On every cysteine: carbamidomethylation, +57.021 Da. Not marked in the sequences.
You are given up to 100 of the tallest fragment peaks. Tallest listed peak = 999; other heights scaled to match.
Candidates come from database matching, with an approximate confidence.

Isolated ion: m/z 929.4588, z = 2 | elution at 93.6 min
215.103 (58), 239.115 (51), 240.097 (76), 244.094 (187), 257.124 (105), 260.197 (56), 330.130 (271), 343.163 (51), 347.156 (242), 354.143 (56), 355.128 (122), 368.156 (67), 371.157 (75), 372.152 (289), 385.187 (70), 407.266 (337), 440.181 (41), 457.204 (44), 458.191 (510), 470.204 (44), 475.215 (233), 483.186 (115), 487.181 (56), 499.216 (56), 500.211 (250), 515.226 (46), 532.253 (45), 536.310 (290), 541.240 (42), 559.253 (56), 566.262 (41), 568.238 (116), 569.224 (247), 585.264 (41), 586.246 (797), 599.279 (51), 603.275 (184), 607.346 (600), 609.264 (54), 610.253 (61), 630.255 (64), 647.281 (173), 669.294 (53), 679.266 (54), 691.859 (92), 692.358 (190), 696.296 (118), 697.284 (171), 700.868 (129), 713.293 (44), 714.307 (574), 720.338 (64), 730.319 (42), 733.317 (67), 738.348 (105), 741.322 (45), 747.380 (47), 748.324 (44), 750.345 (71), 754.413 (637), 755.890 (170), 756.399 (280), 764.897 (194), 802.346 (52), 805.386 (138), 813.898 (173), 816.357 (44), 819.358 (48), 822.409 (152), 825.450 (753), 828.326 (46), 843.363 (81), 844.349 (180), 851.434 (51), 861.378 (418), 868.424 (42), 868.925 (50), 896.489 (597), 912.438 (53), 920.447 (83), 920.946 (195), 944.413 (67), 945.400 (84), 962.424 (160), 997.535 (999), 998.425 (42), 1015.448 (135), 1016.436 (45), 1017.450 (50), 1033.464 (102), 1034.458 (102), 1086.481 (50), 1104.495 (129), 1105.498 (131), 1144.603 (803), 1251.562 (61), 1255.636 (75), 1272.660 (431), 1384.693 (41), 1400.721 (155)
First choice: DVDQQQFTAAFAEFLK
Posterior probability: 99%
Runners-up: none close
PTMs: none; Formula: C85H124N20O27; Monoisotopic mass: 1856.8945 Da; Precursor mass error: +4.6 ppm; Protein: Small ribosomal subunit protein eS19 (BJG266_LOCUS12226, A0A815A680); Residues whose order the peaks leave open: D1-V2, L15-K16
Matched peaks:
215.10,b2
244.09,int. DQ
257.12,int. QQ
260.20,y2
330.13,b3
343.16,int. VDQ
372.15,int. DQQ
385.19,int. QQQ
407.27,y3
440.18,b4-H2O
458.19,b4
500.21,int. DQQQ
532.25,int. QQQF
536.31,y4
568.24,b5-H2O
569.22,b5-NH3
586.25,b5
607.35,y5
691.86,y12-H2O^2+
692.36,y12-NH3^2+
696.30,b6-H2O
697.28,b6-NH3
700.87,y12^2+
714.31,b6
754.41,y6
755.89,y13-H2O^2+
764.90,y13^2+
813.90,y14-NH3^2+
822.41,y14^2+
825.45,y7
843.36,b7-H2O
844.35,b7-NH3
861.38,b7
896.49,y8
920.45,parent-H2O^2+
920.95,parent-NH3^2+
944.41,b8-H2O
945.40,b8-NH3
962.42,b8
997.54,y9
1015.45,b9-H2O
1016.44,b9-NH3
1033.46,b9
1086.48,b10-H2O
1104.50,b10
1105.50,b10 13C
1144.60,y10
1251.56,b11
1255.64,y11-NH3
1272.66,y11
1400.72,y12

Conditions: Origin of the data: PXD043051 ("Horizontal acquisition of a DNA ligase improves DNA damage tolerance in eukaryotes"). The sample was taken from Adineta vaga. Recorded for this sample: material: whole animal soluble protein extract. Digestion enzyme: trypsin. Instrument of acquisition: timsTOF Pro.